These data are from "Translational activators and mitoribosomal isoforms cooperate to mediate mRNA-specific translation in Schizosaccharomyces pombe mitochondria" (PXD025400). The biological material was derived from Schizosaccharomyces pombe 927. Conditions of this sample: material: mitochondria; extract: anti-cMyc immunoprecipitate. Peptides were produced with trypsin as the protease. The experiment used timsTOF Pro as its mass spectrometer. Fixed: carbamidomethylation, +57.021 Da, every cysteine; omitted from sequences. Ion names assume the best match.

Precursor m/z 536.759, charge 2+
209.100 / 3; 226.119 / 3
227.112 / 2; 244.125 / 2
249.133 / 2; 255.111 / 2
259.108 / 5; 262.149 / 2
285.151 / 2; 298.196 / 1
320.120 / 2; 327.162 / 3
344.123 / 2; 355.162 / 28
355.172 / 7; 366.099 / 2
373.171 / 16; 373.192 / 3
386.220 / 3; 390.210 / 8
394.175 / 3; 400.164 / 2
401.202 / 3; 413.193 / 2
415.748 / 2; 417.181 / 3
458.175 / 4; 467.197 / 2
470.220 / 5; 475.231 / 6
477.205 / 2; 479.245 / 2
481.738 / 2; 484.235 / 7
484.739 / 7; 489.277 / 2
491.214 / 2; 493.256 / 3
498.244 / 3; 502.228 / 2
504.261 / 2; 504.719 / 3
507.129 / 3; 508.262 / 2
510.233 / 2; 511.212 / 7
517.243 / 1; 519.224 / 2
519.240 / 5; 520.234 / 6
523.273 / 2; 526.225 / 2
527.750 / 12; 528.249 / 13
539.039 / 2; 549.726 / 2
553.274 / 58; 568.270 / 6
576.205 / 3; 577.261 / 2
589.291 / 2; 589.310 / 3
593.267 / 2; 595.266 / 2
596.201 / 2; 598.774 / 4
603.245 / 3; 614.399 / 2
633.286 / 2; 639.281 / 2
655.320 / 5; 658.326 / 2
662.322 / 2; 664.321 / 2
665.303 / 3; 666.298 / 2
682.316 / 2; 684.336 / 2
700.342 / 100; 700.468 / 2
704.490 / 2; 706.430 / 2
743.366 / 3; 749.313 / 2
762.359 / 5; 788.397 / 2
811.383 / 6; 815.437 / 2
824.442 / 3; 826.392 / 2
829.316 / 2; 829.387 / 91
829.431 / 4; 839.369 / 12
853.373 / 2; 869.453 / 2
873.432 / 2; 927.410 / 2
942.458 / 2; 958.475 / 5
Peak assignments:
y2: 262.149
y3: 390.210
y4: 553.274
y5: 700.342
y6: 829.387
y7 2+: 479.245
b2: 244.125
b3: 373.171
b4: 520.234
y6-H2O: 811.383
b2-H2O: 226.119
b3-H2O: 355.162
b4-H2O: 502.228
b5-H2O: 665.303
precursor-H2O 2+: 527.750
precursor-NH3 2+: 528.249
Peptide call: DKEFYQSR (prob. 99%)
Elemental formula: C47H69N13O16
Bonds covered: 6 of 7
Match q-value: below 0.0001
Taxon: Schizosaccharomyces pombe
Measured neutral mass: 1071.503 Da